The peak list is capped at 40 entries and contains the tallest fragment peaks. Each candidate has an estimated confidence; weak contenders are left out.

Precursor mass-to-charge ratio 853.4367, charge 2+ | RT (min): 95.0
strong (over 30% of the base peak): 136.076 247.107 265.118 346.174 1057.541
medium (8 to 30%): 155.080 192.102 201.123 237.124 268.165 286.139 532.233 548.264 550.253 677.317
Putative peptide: YTVADVPGLIEGASEGK
Estimated confidence: probable
PTMs: none | Calculated monoisotopic mass: 1704.8570 Da | Cleavages seen: 5 of 16 | Precursor neutral mass: 1704.859 Da | Stretches of unproven order: Y1-T2, V3-D5, P7-I10, G12-K17
Annotated peaks: y11 at 1057.54, imm. Y at 136.08, b2-18 at 247.11, b3-18 at 346.17, b2 at 265.12, int. VAD at 286.14, a2 at 237.12, y6 at 548.26, b5-18 at 532.23, b5 at 550.25, y7 at 677.32, int. PGL at 268.17, int. TV at 201.12, int. PG at 155.08

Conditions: The digesting enzyme was trypsin. Data were collected on Q Exactive HF.